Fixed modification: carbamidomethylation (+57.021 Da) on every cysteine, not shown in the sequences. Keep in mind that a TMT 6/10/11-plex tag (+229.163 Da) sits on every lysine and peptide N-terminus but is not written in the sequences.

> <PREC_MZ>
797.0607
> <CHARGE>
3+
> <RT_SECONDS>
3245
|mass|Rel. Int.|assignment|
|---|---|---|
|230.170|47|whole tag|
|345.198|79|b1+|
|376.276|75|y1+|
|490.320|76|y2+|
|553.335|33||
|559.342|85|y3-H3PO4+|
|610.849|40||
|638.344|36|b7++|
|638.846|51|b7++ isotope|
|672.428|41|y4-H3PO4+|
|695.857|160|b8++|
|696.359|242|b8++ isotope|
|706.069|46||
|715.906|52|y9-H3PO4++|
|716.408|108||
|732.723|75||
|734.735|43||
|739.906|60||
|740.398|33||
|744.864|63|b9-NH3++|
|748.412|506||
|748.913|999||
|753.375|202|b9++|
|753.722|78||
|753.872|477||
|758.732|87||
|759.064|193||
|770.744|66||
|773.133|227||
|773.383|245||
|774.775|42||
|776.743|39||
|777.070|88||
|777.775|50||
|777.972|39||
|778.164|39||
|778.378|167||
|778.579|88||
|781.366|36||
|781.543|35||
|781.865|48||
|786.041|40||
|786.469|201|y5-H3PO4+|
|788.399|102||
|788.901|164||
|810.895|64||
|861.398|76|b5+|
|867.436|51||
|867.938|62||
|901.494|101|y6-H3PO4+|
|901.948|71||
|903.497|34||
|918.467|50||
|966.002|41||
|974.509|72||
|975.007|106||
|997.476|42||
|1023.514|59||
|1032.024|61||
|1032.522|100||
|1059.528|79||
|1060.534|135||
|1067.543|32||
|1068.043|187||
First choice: DICNEGKDDNIS[Phospho]NK
ID confidence: very strong
Formula: C87[13C]12H165N23[15N]3O37PS; Theoretical neutral mass: 2388.1601 Da; Explained intensity: 22%; Bonds covered: 7 of 13

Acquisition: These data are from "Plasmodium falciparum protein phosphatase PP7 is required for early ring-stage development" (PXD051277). Species sampled: Plasmodium falciparum 3D7. Recorded for this sample: strain: 3D7 DiCre PP7-HA:loxP; material: schizonts (saponin-lysed parasite pellet); medium: RPMI 1640 with Albumax II in human erythrocytes; extract: SMOAC phosphopeptide enrichment, basic reversed-phase fractionation; tmt channels: vehicle (DMSO) vs rapamycin-induced PP7 disruption, 5 each; fraction: fraction 4. enzyme=trypsin. Instrument = Orbitrap Eclipse; fragmentation = CID.